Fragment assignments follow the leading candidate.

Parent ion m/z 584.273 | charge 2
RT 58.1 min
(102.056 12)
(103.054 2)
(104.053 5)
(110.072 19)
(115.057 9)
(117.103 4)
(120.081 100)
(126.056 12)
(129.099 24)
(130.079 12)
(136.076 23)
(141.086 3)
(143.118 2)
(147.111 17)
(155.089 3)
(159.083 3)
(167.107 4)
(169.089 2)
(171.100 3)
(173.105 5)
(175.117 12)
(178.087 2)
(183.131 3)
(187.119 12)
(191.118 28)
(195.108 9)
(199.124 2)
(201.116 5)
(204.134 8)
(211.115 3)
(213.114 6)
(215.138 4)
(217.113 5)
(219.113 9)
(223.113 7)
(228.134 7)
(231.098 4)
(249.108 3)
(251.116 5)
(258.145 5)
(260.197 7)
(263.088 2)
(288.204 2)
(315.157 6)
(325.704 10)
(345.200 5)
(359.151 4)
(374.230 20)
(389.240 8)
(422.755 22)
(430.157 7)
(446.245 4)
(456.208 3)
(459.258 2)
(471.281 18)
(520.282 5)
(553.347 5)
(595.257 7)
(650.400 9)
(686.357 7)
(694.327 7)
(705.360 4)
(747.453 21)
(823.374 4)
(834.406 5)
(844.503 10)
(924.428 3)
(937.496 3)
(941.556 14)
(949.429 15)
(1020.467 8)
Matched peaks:
147.111 y(1)
389.240 y(3)
520.282 y(4)
705.360 y(6)
834.406 y(7)
949.429 y(8)
1020.467 y(9)
219.113 b(2)
258.145 y(2)-H2O
191.118 a(2)
430.157 internal-ADEN
102.056 Imm-E
104.053 Imm-M
120.081 Imm-F
Leading candidate: FADENAMLEK, probability 0.99
Mods: none; Theoretical neutral mass: 1166.5278 Da; Intensity explained: 35%; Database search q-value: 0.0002; Protein: PrdX deacylase domain-containing protein 1 (PRORSD1P, A0A8V0YXW9); Residues: 146-155; Species: Gallus gallus; Residues the ladder does not order: N5-A6, L8-E9

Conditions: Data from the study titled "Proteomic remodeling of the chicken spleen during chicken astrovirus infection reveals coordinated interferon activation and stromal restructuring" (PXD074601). Taxonomy: Gallus gallus. Conditions of this sample: strain: specific-pathogen-free White Leghorn; material: spleen; time: 4 days post-infection. The proteins were cleaved with trypsin. Mass spectrometer: Q Exactive.